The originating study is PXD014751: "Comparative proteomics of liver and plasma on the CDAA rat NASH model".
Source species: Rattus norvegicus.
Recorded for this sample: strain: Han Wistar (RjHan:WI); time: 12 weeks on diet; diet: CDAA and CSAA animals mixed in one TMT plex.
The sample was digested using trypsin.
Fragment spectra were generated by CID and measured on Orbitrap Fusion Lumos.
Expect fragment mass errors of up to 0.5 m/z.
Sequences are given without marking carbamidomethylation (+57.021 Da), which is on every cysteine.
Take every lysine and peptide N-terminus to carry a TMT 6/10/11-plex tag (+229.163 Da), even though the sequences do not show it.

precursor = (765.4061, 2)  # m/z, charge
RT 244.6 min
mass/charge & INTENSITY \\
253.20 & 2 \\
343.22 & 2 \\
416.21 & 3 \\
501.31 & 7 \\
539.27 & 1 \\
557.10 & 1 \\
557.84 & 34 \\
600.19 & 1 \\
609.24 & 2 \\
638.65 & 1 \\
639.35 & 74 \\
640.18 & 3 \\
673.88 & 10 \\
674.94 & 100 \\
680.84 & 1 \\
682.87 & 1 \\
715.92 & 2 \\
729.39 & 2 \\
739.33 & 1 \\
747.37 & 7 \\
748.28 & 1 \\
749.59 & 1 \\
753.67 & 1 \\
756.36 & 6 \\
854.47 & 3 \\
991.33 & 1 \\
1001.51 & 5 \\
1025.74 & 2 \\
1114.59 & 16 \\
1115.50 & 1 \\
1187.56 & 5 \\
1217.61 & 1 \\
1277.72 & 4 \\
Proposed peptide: IPVEADFLYAY
ID confidence: 90%
Could also be: n/a
Modified residues: only the fixed ones | Formula: C72[13C]4H109N12[15N]O20 | Calculated mass: 1528.8016 Da | Precursor mass error: -2.6 ppm | Share of listed intensity explained: 15% | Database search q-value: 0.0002 | From protein: Caspase-3 (Casp3, P55213) | Taxon: Rattus norvegicus | Precursor neutral mass: 1528.798 Da | Order not fixed by the main ion series: P2-D6, A10-Y11
Explained peaks:
* 416.21 = y3 +YAY
* 1187.56 = y10
* 343.22 = b1 +I
* 854.47 = b6
* 1001.51 = b7 +F
* 1114.59 = b8 +L
* 1277.72 = b9 +Y
* 756.36 = p-H2O^2
* 1115.50 = b8 13C